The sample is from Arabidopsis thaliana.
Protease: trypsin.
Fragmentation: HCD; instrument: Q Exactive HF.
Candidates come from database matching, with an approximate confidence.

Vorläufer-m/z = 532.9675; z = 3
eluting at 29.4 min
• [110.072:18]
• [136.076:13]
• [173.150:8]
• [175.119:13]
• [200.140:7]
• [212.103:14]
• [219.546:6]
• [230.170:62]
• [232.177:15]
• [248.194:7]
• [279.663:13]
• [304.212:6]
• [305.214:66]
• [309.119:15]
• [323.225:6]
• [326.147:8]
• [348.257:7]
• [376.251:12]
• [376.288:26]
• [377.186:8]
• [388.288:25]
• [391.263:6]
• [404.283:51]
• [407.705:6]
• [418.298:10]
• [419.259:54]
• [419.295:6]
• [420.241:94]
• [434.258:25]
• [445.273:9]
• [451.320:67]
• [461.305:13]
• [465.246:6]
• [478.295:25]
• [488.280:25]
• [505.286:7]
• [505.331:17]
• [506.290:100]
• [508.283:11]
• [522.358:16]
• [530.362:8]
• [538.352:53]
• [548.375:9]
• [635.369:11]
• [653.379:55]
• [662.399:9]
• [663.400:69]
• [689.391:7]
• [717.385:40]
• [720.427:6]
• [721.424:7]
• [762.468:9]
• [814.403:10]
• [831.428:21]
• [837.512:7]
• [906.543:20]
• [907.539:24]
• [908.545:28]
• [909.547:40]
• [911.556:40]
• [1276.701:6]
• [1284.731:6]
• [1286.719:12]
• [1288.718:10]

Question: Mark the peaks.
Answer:
451.320 → y1
538.352 → y2
653.379 → y3
419.259 → b1
506.290 → b2
717.385 → b4
831.428 → b5
635.369 → y3-18
488.280 → b2-18
814.403 → b5-17
391.263 → a1
478.295 → a2
689.391 → a4
326.147 → int. PNN
305.214 → intact tag

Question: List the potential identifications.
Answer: [TMTpro]-NSPNNLDSK[TMTpro], almost certain, 99%

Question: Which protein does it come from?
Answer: Branched-chain-amino-acid aminotransferase-like protein 1 (At3g05190, Q8W0Z7), residues 401 to 409; it is shared, with other genes numbering 5.